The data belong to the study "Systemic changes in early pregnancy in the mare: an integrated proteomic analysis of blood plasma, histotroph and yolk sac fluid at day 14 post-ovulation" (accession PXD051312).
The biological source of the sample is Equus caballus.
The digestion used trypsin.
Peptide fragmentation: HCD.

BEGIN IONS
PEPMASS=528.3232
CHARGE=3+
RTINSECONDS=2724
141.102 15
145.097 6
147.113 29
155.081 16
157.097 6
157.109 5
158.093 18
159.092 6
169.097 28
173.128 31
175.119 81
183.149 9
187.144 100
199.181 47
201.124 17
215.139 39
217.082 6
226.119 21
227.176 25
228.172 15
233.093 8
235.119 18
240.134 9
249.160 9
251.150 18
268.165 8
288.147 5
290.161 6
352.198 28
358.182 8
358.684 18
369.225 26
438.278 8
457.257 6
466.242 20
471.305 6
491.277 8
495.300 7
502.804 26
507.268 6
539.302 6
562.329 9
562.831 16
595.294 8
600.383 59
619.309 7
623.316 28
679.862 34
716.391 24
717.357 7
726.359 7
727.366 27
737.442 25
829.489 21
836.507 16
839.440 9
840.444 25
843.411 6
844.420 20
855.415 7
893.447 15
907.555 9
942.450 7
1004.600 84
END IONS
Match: VKTLHPAVHAGILAR - high, 99%
Monoisotopic mass: 1581.9467 Da
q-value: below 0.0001
From protein: Bifunctional purine biosynthesis protein ATIC (ATIC, F7C555)
Organism: Equus caballus
Neutral mass: 1581.948 Da
Residues whose order the peaks leave open: T3-H5, A10-A14
Explained peaks:
mz,ion
175.119,y1
600.383,y6
737.442,y7
369.225,y7^2
836.507,y8
907.555,y9
1004.600,y10
502.804,y10^2
495.300,y14^3
228.172,b2
157.109,y1-18
158.093,y1-17
562.329,b5-17
829.489,b8-17
268.165,int PAV
352.198,int TLH